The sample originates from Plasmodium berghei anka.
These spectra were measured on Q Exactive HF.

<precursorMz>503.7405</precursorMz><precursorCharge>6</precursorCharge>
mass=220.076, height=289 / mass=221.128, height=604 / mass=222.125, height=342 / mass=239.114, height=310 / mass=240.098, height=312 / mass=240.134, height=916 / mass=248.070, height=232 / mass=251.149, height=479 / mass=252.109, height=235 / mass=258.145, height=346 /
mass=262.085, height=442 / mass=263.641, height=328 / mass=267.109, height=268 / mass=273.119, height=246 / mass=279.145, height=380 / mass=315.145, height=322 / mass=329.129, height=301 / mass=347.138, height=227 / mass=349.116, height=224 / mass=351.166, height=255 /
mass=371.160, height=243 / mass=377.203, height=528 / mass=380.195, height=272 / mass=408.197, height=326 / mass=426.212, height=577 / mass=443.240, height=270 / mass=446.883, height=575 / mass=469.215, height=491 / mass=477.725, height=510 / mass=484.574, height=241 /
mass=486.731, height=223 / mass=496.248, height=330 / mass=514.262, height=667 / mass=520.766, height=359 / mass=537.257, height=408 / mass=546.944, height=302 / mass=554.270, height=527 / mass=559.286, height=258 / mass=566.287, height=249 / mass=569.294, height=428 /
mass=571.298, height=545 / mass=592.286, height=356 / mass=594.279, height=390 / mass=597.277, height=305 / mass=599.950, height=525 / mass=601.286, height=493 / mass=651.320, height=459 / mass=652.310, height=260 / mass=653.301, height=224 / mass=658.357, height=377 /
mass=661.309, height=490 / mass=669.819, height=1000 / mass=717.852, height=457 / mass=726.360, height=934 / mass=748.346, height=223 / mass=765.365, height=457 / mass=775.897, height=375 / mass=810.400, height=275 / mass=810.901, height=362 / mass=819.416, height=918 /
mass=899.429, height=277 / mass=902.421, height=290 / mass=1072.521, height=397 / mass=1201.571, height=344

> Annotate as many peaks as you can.
220.076: int(C[Carbamidomethyl]S-CO), 239.114: int(HT), 240.134: b2-H2O, 248.070: int(C[Carbamidomethyl]S), 251.149: int(LH), 252.109: int(HN), 258.145: b2, 262.085: int(TC[Carbamidomethyl]), 267.109: int(HE), 273.119: int(GNT), 315.145: int(WQ), 329.129: int(C[Carbamidomethyl]SV-H2O), 347.138: int(C[Carbamidomethyl]SV), 349.116: int(TC[Carbamidomethyl]S), 377.203: y3, 380.195: int(LHE), 426.212: b3-H2O, 443.240: int(KWQ), 446.883: y11^3, 477.725: b8-H2O^2, 484.574: y12^3, 486.731: b8^2, 496.248: y4-H2O, 514.262: y4, 554.270: b4-H2O, 571.298: int(KWQQ), 592.286: y10-H2O^2, 599.950: y15^3, 601.286: y10^2, 651.320: y5, 661.309: y11-NH3^2, 669.819: y11^2, 717.852: y12-NH3^2, 726.360: y12^2, 748.346: y6-NH3, 765.365: y6, 775.897: y13^2, 810.400: y14-H2O^2, 810.901: y14-NH3^2, 819.416: y14^2, 899.429: y15^2, 902.421: y7, 1072.521: y9, 1201.571: y10

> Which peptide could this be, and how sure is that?
  EKWQQGNTFTC[Carbamidomethyl]SVLHEGLHNHHTEK (prob. 0.99)

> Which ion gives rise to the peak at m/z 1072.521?
Peak m/z 1072.521 -> y9: the last 9 residues (GLHNHHTEK), charge 1+.

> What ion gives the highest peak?
m/z: 669.819 | Ion: y11^2 | Description: the last 11 residues (HEGLHNHHTEK), charge 2+

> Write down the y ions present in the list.
y3, y4, y5, y6, y7, y9, y10, y11, y12, y13, y14 and y15.

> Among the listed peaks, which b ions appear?
b2 and b8.